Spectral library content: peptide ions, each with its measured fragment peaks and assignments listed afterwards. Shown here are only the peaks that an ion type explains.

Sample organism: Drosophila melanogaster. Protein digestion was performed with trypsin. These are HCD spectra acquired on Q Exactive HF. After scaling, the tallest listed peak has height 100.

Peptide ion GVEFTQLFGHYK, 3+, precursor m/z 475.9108
- 101.071 : 5% <imm Q>
- 102.055 : 7% <imm E>
- 110.072 : 7% <imm H>
- 120.081 : 24% <imm F>
- 129.103 : 100% <a2>
- 130.087 : 6% <y1-NH3>
- 136.076 : 4% <imm Y>
- 147.113 : 9% <y1>
- 157.098 : 19% <b2>
- 212.103 : 3% <internal TQ-H2O>
- 221.129 : 4% <internal FT-CO>
- 230.113 : 9% <internal TQ>
- 231.114 : 10% <internal FT-H2O>
- 249.124 : 22% <internal FT>
- 259.107 : 4% <internal EF-H2O>
- 277.118 : 6% <internal EF>
- 301.130 : 4% <internal HY>
- 310.178 : 11% <y2>
- 358.151 : 3% <internal GHY>
- 438.224 : 5% <y7-NH3²⁺>
- 447.237 : 6% <y3>
- 497.262 : 4% <y8²⁺>
- 504.259 : 26% <y4>
- 651.328 : 35% <y5>
- 764.411 : 27% <y6>
- 875.442 : 10% <y7-NH3>
- 892.468 : 8% <y7>
- 993.517 : 17% <y8>
Confidence: 0.99

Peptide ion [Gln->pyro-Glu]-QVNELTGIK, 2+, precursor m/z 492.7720
- 72.082 : 32% <imm V>
- 74.061 : 7% <imm T>
- 84.045 : 13% <a1>
- 84.082 : 15% <imm K-NH3>
- 86.097 : 100% <imm L/I>
- 87.056 : 29% <imm N>
- 129.103 : 17% <y1-H2O>
- 130.087 : 22% <y1-NH3>
- 147.113 : 60% <y1>
- 183.113 : 91% <a2>
- 211.109 : 17% <b2>
- 215.138 : 9% <internal LT>
- 226.083 : 15% <internal NE-H2O>
- 244.093 : 30% <internal NE>
- 260.197 : 8% <y2>
- 317.218 : 46% <y3>
- 325.151 : 37% <b3>
- 418.266 : 53% <y4>
- 437.169 : 7% <b4-NH3>
- 454.195 : 21% <b4>
- 531.350 : 59% <y5>
- 642.386 : 10% <y6-H2O>
- 660.395 : 21% <y6>
- 756.425 : 9% <y7-H2O>
- 757.417 : 9% <y7-NH3>
- 774.436 : 12% <y7>
Confidence: 0.99

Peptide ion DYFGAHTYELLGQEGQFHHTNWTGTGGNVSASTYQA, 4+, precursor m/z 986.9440
- 279.098 : 13% <b2>
- 292.129 : 42% <internal YQ>
- 364.151 : 17% <y3-NH3>
- 381.178 : 19% <y3>
- 599.264 : 8% <b10²⁺>
- 691.285 : 15% <b6>
- 792.336 : 12% <b7>
- 816.032 : 7% <b21³⁺>
- 955.407 : 11% <b8>
- 964.430 : 8% <b25³⁺>
- 983.435 : 7% <b26³⁺>
- 1002.452 : 27% <b27³⁺>
- 1040.460 : 100% <b28³⁺>
- 1047.462 : 7% <b18²⁺>
- 1068.470 : 15% <y20²⁺>
- 1073.483 : 46% <b29³⁺>
- 1084.439 : 31% <b9>
- 1166.538 : 9% <b20²⁺>
- 1197.524 : 42% <b10>
- 1223.554 : 17% <b21²⁺>
- 1310.603 : 23% <b11>
- 1316.586 : 22% <b22²⁺>
- 1358.104 : 18% <b23-H2O²⁺>
- 1367.117 : 7% <b23²⁺>
- 1367.613 : 26% <b12>
- 1446.141 : 8% <b25²⁺>
- 1495.685 : 9% <b13>
- 1503.157 : 7% <b27²⁺>
- 1560.185 : 11% <b28²⁺>
- 1609.711 : 8% <b29²⁺>
Confidence: 0.99